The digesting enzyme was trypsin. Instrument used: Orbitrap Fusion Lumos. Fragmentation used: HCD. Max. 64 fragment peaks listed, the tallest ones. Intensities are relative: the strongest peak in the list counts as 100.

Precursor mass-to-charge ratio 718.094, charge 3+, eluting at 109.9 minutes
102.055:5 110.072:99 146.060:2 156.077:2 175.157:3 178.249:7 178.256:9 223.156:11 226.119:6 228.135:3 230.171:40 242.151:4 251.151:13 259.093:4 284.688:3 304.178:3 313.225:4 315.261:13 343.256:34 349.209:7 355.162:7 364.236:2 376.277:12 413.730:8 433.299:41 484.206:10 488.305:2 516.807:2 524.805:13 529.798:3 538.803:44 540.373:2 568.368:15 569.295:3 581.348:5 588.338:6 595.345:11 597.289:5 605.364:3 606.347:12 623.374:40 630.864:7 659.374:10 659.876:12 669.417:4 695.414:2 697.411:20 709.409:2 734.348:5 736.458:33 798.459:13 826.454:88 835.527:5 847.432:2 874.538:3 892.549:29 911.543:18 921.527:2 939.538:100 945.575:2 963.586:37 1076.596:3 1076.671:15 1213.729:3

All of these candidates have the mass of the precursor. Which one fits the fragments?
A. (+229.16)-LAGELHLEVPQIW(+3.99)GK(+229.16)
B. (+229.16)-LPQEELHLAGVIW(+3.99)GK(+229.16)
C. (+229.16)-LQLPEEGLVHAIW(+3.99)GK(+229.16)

B fits best.

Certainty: 90%
Assignments:
y1: 376.277
y2: 433.299
y3: 623.374
y4: 736.458
y5: 835.527
y6: 892.549
y7: 963.586
y8: 1076.671
y9: 1213.729
b1: 343.256
b3: 568.368
b4: 697.411
b5: 826.454
b6: 939.538
b7: 1076.596
b7^2: 538.803
b8^2: 595.345
b9^2: 630.864
b10^2: 659.374
y3-18: 605.364
y3-17: 606.347
b6-18: 921.527
b7-18^2: 529.798
a1: 315.261
a3: 540.373
a4: 669.417
a5: 798.459
a6: 911.543
int. LH-28: 223.156
int. PQ: 226.119
int. AGV: 228.135
int. LAG: 242.151
int. LH: 251.151
int. EE: 259.093
int. PQE: 355.162
int. LHL: 364.236
int. PQEE: 484.206
int. PQEEL: 597.289
int. PQEELH: 734.348
immonium E: 102.055
immonium H: 110.072
tag ion: 230.171
b10^2 13C: 659.876